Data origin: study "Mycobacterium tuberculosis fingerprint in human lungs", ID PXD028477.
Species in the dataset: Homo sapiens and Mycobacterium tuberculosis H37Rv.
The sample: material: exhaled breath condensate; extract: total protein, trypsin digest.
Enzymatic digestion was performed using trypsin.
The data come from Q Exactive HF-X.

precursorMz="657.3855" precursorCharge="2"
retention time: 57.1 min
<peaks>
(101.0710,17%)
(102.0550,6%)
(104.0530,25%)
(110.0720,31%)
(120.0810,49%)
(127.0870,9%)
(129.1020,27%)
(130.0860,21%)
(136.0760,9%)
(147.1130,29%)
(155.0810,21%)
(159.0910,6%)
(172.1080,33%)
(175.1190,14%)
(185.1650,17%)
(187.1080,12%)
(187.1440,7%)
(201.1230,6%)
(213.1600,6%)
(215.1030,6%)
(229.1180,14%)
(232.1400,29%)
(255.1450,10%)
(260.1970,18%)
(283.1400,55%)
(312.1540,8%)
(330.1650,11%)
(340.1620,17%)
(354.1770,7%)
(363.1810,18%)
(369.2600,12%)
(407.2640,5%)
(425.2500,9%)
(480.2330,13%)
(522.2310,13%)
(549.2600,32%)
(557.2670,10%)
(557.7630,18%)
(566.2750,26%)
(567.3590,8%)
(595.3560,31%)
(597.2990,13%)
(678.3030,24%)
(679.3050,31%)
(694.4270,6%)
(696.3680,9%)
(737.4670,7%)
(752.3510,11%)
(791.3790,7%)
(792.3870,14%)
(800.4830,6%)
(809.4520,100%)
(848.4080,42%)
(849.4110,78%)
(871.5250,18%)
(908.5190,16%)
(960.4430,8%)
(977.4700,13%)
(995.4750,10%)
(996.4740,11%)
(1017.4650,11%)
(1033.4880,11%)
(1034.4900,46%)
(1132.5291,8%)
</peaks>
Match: LDTLAQEVALLK
Chance of being right: 90%
Elemental formula: C59H104N14O19
Theoretical neutral mass: 1312.7602 Da
Error: -2.9 ppm
Cleavages seen: 6 of 11
From protein: Tetranectin (CLEC3B, P05452)
Position in protein: 51-62
Precursor neutral mass: 1312.756 Da
Peak annotations: {"101.0710": "imm(Q)", "102.0550": "imm(E)", "129.1020": "y1-H2O", "130.0860": "y1-NH3", "147.1130": "y1", "201.1230": "a2", "229.1180": "b2", "260.1970": "y2", "312.1540": "b3-H2O", "330.1650": "b3", "800.4830": "y7", "871.5250": "y8"}